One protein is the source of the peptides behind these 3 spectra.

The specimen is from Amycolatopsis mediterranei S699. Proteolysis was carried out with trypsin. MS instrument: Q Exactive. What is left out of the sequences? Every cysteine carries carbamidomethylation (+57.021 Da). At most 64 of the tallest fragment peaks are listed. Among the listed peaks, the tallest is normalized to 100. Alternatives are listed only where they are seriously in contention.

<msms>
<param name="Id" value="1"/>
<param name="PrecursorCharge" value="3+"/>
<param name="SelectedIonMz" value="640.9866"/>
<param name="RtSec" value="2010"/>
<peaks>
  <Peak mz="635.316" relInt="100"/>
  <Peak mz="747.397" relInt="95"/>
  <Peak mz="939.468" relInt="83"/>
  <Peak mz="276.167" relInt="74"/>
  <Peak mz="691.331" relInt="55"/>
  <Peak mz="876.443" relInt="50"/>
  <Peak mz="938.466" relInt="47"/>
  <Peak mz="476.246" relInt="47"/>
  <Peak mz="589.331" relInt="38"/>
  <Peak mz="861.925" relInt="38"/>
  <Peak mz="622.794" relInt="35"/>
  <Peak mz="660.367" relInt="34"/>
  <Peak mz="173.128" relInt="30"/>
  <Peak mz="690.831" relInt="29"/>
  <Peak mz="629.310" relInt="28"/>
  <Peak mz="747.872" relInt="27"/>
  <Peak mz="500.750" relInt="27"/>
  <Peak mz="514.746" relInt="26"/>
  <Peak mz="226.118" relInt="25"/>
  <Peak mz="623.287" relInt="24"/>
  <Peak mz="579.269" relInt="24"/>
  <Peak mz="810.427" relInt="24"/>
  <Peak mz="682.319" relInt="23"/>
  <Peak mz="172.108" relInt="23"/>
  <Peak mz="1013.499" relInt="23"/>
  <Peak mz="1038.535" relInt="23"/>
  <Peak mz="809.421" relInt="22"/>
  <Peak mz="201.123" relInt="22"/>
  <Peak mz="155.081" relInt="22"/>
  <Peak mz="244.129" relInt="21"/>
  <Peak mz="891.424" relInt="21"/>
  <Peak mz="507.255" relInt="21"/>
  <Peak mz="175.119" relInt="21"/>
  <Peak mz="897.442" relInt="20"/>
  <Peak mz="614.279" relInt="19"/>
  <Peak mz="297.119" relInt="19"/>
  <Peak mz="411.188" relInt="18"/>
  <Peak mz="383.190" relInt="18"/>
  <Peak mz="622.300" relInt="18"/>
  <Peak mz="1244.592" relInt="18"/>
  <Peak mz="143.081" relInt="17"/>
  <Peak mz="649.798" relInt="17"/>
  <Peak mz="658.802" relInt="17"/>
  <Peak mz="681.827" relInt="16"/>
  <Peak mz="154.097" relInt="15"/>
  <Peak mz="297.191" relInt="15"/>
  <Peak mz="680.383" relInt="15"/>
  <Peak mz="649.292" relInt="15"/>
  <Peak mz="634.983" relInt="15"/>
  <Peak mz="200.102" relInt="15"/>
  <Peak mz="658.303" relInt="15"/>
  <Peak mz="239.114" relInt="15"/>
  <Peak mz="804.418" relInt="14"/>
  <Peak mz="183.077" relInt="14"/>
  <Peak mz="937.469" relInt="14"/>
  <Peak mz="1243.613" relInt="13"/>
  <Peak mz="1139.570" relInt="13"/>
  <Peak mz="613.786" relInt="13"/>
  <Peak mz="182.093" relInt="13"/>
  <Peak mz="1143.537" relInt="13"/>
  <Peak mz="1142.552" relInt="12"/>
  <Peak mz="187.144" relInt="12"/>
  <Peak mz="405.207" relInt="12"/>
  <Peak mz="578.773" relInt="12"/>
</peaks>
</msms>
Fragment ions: y1 at 175.119, y2 at 276.167, y3 at 405.207, y4 at 476.246, y5 at 589.331, y6 at 660.367, y7 at 747.397, y8 at 876.443, y9 at 1013.499, y9^2+ at 507.255, y10 at 1142.552, y11^2+ at 622.300, y12^2+ at 690.831, b2 at 200.102, y11-17^2+ at 613.786, y12-18^2+ at 681.827, y12-17^2+ at 682.319, b2-18 at 182.093, b2-17 at 183.077, b3-18 at 297.119, b4-17 at 411.188, b8-17 at 891.424, b9-17^2+ at 514.746, b10-18^2+ at 578.773, b10-17^2+ at 579.269, b12-17^2+ at 658.303, a2 at 172.108, precursor-18^3+ at 634.983, precursor-17^3+ at 635.316, HT internal at 239.114, b12-17^2+ iso1 at 658.802
Leading candidate: QADLLHTEHESALAETR
Confidence: confident, 99%

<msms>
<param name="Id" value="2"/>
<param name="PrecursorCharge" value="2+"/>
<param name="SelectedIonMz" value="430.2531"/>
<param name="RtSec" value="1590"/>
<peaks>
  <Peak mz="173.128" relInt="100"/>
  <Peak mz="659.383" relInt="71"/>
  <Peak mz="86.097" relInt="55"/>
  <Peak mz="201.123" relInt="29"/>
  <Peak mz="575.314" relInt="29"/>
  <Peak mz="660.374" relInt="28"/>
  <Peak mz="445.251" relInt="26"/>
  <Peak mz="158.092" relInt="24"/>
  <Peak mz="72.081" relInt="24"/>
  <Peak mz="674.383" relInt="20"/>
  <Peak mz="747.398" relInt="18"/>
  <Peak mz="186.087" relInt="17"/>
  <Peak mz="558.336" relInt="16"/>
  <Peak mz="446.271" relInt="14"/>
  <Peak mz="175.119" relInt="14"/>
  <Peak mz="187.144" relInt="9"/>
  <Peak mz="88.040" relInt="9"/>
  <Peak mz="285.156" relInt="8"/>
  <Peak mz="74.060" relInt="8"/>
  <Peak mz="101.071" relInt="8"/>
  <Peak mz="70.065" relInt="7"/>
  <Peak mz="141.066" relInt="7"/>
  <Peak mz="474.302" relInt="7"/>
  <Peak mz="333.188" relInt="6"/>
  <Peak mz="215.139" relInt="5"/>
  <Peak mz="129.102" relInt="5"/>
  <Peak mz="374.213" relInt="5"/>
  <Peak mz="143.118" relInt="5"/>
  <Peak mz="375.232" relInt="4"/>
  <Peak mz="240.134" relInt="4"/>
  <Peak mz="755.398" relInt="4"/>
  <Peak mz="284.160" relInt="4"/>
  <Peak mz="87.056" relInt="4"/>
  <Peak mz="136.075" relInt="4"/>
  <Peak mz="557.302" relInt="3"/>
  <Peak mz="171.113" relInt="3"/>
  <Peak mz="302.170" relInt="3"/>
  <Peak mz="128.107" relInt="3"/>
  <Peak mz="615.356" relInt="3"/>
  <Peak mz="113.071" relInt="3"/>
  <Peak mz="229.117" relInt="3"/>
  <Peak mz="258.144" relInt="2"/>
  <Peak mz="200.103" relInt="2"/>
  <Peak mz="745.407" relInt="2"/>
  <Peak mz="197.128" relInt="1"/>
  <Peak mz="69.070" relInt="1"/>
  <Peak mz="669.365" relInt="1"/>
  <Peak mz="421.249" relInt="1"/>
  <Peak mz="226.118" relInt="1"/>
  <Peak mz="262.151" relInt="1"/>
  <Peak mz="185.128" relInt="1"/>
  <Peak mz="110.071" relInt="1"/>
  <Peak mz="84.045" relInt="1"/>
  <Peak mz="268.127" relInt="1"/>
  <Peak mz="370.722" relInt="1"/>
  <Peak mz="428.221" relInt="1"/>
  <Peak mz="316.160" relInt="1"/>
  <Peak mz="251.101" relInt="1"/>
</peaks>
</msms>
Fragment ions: y1 at 175.119, y3 at 374.213, y4 at 445.251, y5 at 558.336, y6 at 659.383, b2 at 201.123, b3 at 302.170, y1-17 at 158.092, y4-17 at 428.221, y7-18^2+ at 370.722, b3-18 at 284.160, a1 at 74.060, a2 at 173.128, precursor-18^2+ at 421.249, LA internal at 185.128, TL-28 internal at 187.144, TL-18 internal at 197.128, AQ internal at 200.103, TL internal at 215.139, Imm-V at 72.081, Imm-Q-17 at 84.045, Imm-L/I at 86.097, Imm-Q at 101.071
Leading candidate: TVTLAQAR
Confidence: confident, 99%
Apparently also in the isolation window: NAVELASR/2 at m/z 430.23, with b2 at 186.087, y2 at 262.151, b3 at 285.156, y3 at 333.188, y4 at 446.271, y5 at 575.314, y6 at 674.383

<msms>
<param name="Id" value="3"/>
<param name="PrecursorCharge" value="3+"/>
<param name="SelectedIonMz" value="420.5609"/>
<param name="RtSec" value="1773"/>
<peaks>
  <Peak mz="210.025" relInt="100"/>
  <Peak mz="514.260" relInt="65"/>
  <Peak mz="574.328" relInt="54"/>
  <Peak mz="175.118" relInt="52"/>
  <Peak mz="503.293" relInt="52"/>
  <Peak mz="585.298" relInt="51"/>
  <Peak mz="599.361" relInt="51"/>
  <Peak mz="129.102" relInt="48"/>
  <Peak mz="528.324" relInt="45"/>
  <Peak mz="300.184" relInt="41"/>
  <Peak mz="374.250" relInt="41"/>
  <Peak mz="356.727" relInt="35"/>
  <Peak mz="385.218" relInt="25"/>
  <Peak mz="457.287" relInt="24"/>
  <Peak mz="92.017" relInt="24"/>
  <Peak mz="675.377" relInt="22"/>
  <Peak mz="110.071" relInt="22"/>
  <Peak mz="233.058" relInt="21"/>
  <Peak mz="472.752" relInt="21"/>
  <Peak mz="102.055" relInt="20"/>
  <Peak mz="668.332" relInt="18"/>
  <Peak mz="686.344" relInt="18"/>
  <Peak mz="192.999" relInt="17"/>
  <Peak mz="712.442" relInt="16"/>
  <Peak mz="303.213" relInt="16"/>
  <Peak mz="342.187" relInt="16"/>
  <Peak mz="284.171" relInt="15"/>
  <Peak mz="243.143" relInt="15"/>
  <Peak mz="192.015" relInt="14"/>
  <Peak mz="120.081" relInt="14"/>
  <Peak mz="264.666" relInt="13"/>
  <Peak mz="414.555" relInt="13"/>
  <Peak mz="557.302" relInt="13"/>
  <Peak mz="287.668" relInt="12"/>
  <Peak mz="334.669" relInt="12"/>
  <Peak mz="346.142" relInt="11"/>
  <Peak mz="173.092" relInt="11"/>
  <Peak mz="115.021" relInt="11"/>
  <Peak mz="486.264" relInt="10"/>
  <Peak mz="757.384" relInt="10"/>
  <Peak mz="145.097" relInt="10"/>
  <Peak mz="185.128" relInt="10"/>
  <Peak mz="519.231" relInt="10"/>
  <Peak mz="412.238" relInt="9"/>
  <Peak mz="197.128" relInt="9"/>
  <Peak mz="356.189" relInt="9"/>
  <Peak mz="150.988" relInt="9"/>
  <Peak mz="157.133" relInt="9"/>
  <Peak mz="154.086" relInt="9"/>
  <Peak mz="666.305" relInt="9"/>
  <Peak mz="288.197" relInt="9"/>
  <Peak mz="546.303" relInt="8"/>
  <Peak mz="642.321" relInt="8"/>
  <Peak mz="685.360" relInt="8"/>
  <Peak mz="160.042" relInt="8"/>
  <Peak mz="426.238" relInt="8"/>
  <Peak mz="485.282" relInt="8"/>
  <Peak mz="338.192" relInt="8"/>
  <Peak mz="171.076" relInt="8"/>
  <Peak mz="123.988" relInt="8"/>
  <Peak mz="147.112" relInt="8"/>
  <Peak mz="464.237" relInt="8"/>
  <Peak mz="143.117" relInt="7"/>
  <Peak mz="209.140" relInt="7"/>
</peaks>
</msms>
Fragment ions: y1 at 175.118, y2 at 303.213, y3 at 374.250, y4 at 503.293, y5 at 574.328, y5^2+ at 287.668, y6 at 675.377, y6^2+ at 338.192, b3 at 385.218, b4 at 514.260, b5 at 585.298, b6 at 686.344, b7 at 757.384, y4-18 at 485.282, y4-17 at 486.264, y4-18^2+ at 243.143, y5-17 at 557.302, b6-18 at 668.332, b6-18^2+ at 334.669, precursor-18^3+ at 414.555, Imm-E at 102.055
Leading candidate: RLDEATAEAKR
Confidence: confident, 99%

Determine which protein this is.
Cell division protein DivIVA (RAM_41685, A0A9R0P5S6).

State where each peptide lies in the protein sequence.
TVTLAQAR (100-107), QADLLHTEHESALAETR (147-163), RLDEATAEAKR (235-245).

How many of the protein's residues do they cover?
36 of the 389 residues, or 9%.